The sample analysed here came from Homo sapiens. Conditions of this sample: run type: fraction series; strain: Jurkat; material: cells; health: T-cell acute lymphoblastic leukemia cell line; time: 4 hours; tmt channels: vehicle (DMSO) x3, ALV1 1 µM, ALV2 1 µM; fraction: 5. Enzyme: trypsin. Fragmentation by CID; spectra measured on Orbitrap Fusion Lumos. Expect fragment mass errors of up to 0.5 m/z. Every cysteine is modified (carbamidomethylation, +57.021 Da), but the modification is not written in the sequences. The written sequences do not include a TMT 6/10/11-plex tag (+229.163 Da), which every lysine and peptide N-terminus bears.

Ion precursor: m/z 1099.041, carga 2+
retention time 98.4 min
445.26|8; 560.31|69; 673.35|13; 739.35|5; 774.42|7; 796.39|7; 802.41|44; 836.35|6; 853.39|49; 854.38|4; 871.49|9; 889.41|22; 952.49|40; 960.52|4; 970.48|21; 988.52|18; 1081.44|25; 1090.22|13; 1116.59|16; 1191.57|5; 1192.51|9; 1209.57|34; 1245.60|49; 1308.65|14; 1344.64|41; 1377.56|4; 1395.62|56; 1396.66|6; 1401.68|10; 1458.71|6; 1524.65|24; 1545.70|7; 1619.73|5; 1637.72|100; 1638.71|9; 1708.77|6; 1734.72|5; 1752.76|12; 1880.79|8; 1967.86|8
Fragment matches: 739.35 y5, 796.39 y6 +G, 853.39 y7 +G, 952.49 y8 +V, 1081.44 y9 +E, 1209.57 y10 +Q, 1308.65 y11 +V, 1395.62 y12 +S, 1524.65 y13 +E, 1637.72 y14 +L, 1752.76 y15 +D, 1880.79 y16 +Q, 445.26 b2 +SQ, 560.31 b3 +D, 673.35 b4 +L, 802.41 b5 +E, 889.41 b6 +S, 988.52 b7 +V, 1116.59 b8 +Q, 1245.60 b9 +E, 1344.64 b10 +V, 1401.68 b11 +G, 1458.71 b12 +G, 1545.70 b13 +S, 1708.77 b14 +Y, 836.35 y7-NH3, 1191.57 y10-H2O, 1192.51 y10-NH3, 1377.56 y12-H2O, 1619.73 y14-H2O, 1734.72 y15-H2O, 871.49 b6-H2O, 970.48 b7-H2O, 774.42 a5, 960.52 a7, 1090.22 precursor-H2O++, 854.38 y7 isotope, 1396.66 y12 isotope, 1638.71 y14 isotope
Top hit: SQDLESVQEVGGSYWQR
Match probability: 99%
Modified residues: only the fixed ones; Chemical formula: C92[13C]4H146N25[15N]O33; Theoretical neutral mass: 2196.0650 Da; Share of listed intensity explained: 99%; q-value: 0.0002; Protein: HEAT repeat-containing protein 1 (HEATR1, Q9H583); Measured neutral mass: 2196.067 Da